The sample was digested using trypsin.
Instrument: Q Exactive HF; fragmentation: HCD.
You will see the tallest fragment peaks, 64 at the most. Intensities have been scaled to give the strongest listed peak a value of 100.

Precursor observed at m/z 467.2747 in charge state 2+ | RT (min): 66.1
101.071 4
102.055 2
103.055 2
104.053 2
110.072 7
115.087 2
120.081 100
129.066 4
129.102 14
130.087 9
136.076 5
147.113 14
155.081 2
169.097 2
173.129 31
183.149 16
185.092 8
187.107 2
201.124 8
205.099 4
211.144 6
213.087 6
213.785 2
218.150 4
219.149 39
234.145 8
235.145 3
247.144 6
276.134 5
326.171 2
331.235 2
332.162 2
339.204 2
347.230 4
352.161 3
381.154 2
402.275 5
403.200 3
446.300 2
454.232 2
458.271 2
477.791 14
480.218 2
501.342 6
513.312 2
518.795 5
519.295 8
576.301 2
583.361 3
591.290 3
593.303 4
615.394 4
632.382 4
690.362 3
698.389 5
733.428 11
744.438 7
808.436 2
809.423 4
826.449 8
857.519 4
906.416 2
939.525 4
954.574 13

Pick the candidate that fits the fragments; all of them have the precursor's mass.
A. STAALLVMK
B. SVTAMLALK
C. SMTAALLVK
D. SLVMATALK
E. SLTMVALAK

SLTMVALAK, labeled E.

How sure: 99%
Fragment annotation: {"y1": 147.113, "y2": 218.150, "y3": 331.235, "y4": 402.275, "y5": 501.342, "y6": 632.382, "y7": 733.428, "b2": 201.124, "y1-H2O": 129.102, "y1-NH3": 130.087, "b7-H2O": 698.389, "a2": 173.129, "parent-H2O(2+)": 458.271, "int TMV": 332.162, "int TMVA": 403.200, "imm(M)": 104.053}
Apparently also in the isolation window: FVDPIQDHVLSK/3 at m/z 466.59, with y2 234.145, b2 247.144, y3 347.230, y4 446.300, y5 583.361, y7 826.449, y8 939.525